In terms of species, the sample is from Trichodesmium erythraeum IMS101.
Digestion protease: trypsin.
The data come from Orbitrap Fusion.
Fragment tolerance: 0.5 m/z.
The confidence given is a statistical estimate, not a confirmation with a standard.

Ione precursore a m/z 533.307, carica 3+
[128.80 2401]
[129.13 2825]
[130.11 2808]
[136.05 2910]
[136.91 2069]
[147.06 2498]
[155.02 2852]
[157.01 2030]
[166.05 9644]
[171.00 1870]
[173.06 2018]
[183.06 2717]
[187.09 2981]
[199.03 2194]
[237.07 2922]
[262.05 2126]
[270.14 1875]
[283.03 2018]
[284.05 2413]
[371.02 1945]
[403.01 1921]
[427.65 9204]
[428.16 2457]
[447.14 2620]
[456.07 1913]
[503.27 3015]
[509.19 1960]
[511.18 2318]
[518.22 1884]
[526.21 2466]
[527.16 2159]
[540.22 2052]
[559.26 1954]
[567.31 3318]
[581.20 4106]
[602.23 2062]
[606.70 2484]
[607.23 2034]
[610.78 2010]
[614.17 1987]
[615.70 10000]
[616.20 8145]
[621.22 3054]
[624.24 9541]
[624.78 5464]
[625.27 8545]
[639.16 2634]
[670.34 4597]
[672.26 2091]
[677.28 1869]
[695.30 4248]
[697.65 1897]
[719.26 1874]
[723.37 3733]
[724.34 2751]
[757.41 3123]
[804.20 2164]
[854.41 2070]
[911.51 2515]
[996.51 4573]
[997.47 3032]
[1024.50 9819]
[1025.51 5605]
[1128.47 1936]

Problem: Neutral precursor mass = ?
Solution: From (m/z − 1.00728) × 3 we get 1596.899 Da.

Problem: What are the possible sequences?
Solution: TIRPVGVTSLHSIAF
Posterior probability: 0.99

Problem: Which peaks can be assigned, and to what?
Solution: y1 166.05, y2 237.07, y12^2+ 614.17, b5 567.31, b5^2+ 284.05, b6 624.24, b7 723.37, b9 911.51, b10 1024.50, b11^2+ 581.20, b12^2+ 624.78, a2 187.09, b9^2+ or y13-H2O^3+ 456.07, b10 iso1 1025.51

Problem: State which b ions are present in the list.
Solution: b5, b6, b7, b9, b10, b11 and b12.

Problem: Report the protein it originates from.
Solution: Transglutaminase-like (Tery_1534, Q115K9), residues 18 to 32.

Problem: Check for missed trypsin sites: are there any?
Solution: None.